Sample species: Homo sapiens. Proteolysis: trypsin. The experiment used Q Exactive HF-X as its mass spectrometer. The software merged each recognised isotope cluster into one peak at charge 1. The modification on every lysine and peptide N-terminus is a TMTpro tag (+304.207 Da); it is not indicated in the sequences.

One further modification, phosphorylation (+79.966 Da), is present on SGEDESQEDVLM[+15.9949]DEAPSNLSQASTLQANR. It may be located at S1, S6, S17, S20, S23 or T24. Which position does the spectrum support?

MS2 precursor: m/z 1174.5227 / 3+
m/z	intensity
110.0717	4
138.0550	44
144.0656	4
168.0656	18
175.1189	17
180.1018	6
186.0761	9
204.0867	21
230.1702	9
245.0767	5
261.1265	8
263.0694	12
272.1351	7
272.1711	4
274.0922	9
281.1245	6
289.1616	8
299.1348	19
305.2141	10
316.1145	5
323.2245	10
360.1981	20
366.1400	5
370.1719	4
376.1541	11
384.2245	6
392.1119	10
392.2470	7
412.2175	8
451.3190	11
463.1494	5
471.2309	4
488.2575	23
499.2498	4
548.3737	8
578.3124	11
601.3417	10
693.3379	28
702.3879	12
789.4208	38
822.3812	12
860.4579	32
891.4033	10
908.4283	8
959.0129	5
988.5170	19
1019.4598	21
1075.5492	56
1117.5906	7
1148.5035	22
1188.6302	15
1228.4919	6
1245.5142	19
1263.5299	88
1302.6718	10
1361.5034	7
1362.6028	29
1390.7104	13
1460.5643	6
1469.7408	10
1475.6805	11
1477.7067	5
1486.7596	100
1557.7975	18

The modified site is S6, giving SGEDES[+79.9663]QEDVLM[+15.9949]DEAPSNLSQASTLQANR. There is a fit between b3 at 578.3124, b4 at 693.3379 and b5 at 822.3812 and S6, and none between b3 at 578.3124, b4 at 693.3379 and b5 at 822.3812 and S1. For b9 at 1361.5034, y14 at 1486.7596 and y15 at 1557.7975, S6 gives a match and placement on S17 gives none. Looking at y10 at 1075.5492, y14 at 1486.7596 and y15 at 1557.7975, the match is with S6, not with S20.

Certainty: 0.99
Marked peaks: y1 at 175.1189, y2 at 289.1616, y3 at 360.1981, y4 at 488.2575, y5 at 601.3417, y6 at 702.3879, y7 at 789.4208, y8 at 860.4579, y9 at 988.5170, y10 at 1075.5492, y11 at 1188.6302, y12 at 1302.6718, y14 at 1486.7596, y15 at 1557.7975, b1 at 392.2470, b3 at 578.3124, b4 at 693.3379, b5 at 822.3812, b9 at 1361.5034, b10 at 1460.5643, y2-NH3 at 272.1351, y4-NH3 at 471.2309, y14-NH3 at 1469.7408, b6-H3PO4 at 891.4033, b7-H3PO4 at 1019.4598, b8-H3PO4 at 1148.5035, b9-H3PO4 at 1263.5299, b10-H3PO4 at 1362.6028, b11-H3PO4 at 1475.6805, int. ED at 245.0767, int. LM[+15.9949] at 261.1265, int. M[+15.9949]D at 263.0694, int. PSN-H2O at 281.1245, int. PSN at 299.1348, int. DEA at 316.1145, int. APSN at 370.1719, int. LM[+15.9949]D at 376.1541, int. M[+15.9949]DE at 392.1119, int. PSNL at 412.2175, int. M[+15.9949]DEA at 463.1494, int. PSNLS at 499.2498, intact tag at 305.2141